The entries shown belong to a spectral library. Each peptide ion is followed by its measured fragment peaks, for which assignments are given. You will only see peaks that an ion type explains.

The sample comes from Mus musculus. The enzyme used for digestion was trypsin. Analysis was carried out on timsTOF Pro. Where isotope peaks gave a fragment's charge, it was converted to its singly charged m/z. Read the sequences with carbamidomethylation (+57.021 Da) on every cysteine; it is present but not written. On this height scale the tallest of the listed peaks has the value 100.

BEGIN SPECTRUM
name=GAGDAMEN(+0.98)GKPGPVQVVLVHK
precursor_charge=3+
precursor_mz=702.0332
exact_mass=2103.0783
mass = 283.178; RelativeIntensity = 6; ion = GKP internal
mass = 284.169; RelativeIntensity = 16; ion = y(2)
mass = 301.115; RelativeIntensity = 10; ion = b(4)
mass = 344.159; RelativeIntensity = 6; ion = a(5)
mass = 372.152; RelativeIntensity = 22; ion = b(5)
mass = 430.192; RelativeIntensity = 10; ion = EN(+0.98)GK internal
mass = 595.394; RelativeIntensity = 18; ion = y(5)
mass = 694.464; RelativeIntensity = 5; ion = y(6)
mass = 805.487; RelativeIntensity = 4; ion = y(7)-NH3
mass = 822.517; RelativeIntensity = 8; ion = y(7)
mass = 893.980; RelativeIntensity = 6; ion = y(17)-NH3(2+)
mass = 988.526; RelativeIntensity = 10; ion = y(19)(2+)
mass = 1018.648; RelativeIntensity = 7; ion = y(9)
mass = 1172.718; RelativeIntensity = 100; ion = y(11)
mass = 1357.829; RelativeIntensity = 38; ion = y(13)
mass = 1455.821; RelativeIntensity = 5; ion = y(14)-NH3
mass = 1472.862; RelativeIntensity = 42; ion = y(14)
mass = 1601.904; RelativeIntensity = 85; ion = y(15)
mass = 1714.944; RelativeIntensity = 6; ion = y(16)-H2O
mass = 1732.943; RelativeIntensity = 93; ion = y(16)
mass = 1803.987; RelativeIntensity = 35; ion = y(17)
mass = 1958.030; RelativeIntensity = 4; ion = y(19)-H2O
END SPECTRUM
Estimated probability: 0.95